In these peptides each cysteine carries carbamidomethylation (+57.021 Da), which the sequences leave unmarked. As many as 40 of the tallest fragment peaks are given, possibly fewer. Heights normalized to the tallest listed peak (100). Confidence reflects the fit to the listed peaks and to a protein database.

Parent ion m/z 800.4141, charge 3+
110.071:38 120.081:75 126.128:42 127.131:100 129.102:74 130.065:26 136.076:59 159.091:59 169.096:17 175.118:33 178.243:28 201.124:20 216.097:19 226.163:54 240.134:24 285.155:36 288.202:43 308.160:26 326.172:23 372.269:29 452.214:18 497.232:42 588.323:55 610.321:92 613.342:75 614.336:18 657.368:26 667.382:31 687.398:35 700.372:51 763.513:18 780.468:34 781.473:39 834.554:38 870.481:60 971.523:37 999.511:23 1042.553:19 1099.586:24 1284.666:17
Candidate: (pyro)-QTLGNLAAYVTGGAGATGLSPAAGAAR, probability 90%
Explained intensity: 42%; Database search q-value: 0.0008; Measured neutral mass: 2398.220 Da; Residues the ladder does not order: Q1-L3, G4-N5, A7-T11, G13-A14, G18-L19, P21-A26
Fragment annotation:
610.321: b6
613.342: y7
870.481: y10
136.076: imm. Y
700.372: y8
497.232: b5
971.523: y11
285.155: LGN internal
175.118: y1
308.160: b3-H2O
1099.586: y13
240.134: PAA internal
326.172: b3
216.097: TGG internal
1042.553: y12
614.336: y15^2+
1284.666: y16

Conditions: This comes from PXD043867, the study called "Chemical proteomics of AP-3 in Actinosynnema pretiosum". Sample source (organism): Actinosynnema pretiosum. The study asks which proteins of the ansamitocin P-3 (AP-3) producer Actinosynnema pretiosum bind its own product. Cell lysates were photo-crosslinked with an AP-3-derived diazirine-alkyne probe (QG-YNE) or a control probe lacking AP-3 (dead-YNE), enriched on streptavidin, and compared by TMT 2-plex in three assays with different UV exposure times. Experimental condition: strain: ATCC 31280; material: mycelium cell lysate; genotype: wild type; extract: photoaffinity probe pull-down, streptavidin enrichment; tmt mix: dead-YNE control probe (126) and QG-YNE AP-3 probe (127). Proteolysis was carried out with trypsin. The spectra come from Orbitrap Fusion Lumos, and fragmentation was by HCD.